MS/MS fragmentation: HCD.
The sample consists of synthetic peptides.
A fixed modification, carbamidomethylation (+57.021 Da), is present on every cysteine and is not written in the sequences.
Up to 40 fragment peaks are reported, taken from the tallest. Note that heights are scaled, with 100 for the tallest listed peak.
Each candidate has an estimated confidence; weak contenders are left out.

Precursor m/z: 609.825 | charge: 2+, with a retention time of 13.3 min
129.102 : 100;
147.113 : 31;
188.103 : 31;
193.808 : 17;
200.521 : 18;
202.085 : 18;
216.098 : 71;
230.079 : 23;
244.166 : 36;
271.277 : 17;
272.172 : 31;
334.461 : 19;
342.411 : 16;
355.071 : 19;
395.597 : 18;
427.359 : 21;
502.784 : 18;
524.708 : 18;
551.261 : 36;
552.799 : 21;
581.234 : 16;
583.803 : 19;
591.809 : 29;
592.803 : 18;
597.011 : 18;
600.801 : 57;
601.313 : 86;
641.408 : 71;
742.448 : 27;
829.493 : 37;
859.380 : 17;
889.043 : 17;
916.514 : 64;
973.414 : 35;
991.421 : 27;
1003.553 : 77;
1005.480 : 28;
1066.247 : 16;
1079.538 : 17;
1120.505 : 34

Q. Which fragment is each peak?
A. 129.102 [y1-H2O], 147.113 [y1], 188.103 [a2], 216.098 [b2], 552.799 [y10 2+], 601.313 [p-NH3 2+], 641.408 [y5], 742.448 [y6], 829.493 [y7], 916.514 [y8], 1003.553 [y9]

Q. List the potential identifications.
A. NTSSSTPQLRK (confidence 99%)

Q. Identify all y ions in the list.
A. y1, y5, y6, y7, y8, y9 and y10.

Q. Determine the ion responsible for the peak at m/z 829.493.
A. The ion observed at m/z 829.493 is y7. It represents the last 7 residues (STPQLRK), charge 1+.